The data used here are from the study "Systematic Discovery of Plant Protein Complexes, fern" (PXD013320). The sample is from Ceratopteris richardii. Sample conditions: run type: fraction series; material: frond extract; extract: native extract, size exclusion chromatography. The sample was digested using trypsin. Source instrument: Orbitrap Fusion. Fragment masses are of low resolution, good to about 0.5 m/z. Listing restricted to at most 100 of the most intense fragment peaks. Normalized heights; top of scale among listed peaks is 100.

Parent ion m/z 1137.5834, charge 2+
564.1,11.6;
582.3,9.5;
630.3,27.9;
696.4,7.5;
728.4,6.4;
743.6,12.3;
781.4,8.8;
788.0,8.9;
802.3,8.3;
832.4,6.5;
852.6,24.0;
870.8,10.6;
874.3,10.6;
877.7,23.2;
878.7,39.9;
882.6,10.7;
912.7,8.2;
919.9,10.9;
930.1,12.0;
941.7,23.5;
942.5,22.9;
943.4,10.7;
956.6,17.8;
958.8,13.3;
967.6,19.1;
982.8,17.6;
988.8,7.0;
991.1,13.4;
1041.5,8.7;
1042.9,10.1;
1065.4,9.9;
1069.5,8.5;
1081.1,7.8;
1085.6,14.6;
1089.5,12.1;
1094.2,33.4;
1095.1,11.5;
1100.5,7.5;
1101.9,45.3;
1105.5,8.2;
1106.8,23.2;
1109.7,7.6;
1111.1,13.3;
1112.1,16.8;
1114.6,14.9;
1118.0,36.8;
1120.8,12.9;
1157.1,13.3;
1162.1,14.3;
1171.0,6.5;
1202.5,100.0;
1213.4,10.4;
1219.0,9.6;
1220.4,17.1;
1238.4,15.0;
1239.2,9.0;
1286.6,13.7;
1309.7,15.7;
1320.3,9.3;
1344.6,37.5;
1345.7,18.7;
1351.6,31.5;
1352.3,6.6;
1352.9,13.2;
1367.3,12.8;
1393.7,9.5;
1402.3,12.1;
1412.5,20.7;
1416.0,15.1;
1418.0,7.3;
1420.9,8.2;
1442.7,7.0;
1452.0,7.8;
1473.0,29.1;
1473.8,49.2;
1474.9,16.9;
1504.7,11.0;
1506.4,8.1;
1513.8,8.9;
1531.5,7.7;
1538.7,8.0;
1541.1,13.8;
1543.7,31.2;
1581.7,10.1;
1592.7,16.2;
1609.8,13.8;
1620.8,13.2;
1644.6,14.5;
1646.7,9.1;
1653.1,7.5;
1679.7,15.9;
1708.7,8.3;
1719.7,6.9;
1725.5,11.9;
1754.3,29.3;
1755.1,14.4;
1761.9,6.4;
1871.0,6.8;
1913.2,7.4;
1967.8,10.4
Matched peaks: 630.3 = y6+, 802.3 = b7+, 1069.5 = y10-NH3+, 1344.6 = y12+, 1345.7 = y12+ iso1, 1412.5 = b12-H2O+, 1531.5 = b13+, 1543.7 = y14+, 1871.0 = b16+
Best match: EYVEPLAQEEQNTLLLTAGR
Assignment confidence: 0.99
Theoretical neutral mass: 2273.1539 Da; Mass error: -0.7 ppm; Backbone bonds with an ion: 6 of 19; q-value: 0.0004; Taxon: Ceratopteris richardii; Measured neutral mass: 2273.152 Da; Stretches of unproven order: E1-L6, E9-T13, T17-R20